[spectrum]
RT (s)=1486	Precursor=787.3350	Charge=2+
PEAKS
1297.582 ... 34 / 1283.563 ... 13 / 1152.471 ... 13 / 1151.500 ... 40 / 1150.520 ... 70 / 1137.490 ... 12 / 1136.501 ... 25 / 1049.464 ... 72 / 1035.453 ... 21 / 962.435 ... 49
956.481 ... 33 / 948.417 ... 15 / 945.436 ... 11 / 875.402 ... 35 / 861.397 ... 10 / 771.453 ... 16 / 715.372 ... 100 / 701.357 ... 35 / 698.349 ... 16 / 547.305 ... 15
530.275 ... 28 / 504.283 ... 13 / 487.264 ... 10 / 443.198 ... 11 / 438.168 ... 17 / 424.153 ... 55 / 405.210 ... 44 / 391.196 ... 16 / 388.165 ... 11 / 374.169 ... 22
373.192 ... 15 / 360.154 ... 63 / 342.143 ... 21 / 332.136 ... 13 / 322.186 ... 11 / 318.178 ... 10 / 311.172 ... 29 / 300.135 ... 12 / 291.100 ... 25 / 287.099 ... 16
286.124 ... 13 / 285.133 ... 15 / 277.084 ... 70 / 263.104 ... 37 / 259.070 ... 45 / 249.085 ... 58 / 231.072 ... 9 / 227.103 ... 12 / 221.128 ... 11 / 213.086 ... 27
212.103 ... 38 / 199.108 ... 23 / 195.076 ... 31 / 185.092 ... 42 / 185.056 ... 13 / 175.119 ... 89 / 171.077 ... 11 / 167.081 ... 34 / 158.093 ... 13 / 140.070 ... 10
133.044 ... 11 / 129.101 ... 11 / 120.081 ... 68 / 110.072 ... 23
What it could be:
1. M[Oxidation]EFTSSC[Carbamidomethyl]PNVSE[Methyl]R (highly likely, 90%)
Mods: oxidation on M1, carbamidomethylation on C7 and methylation on E12; Molecular formula: C63H100N18O25S2; Matched intensity: 51%; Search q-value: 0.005; Source protein: Beta-crystallin A1 (Cryba1, P02525); Order not shown by the fragments: M1-E2, P8-N9
Ions assigned:
ion	m/z
immonium F	120.08
immonium C(cam)	133.04
y1-NH3	158.09
y1	175.12
PN internal	212.10
b2-CH4SO	213.09
b2	277.08
PNV internal	311.17
y2	318.18
b3-CH4SO	360.15
y3	405.21
b3	424.15
y4	504.28
y6-NH3	698.35
y6	715.37
y7	875.40
y8	962.44
y9	1049.46
y10	1150.52
y11	1297.58

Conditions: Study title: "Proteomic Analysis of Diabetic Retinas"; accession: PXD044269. The analysed material came from Mus musculus. Sample conditions: strain: C57BL/6J; material: retina; extract: global proteome (no glycan enrichment). Digest: trypsin. The spectra come from LTQ Orbitrap Velos, and fragmentation was by HCD.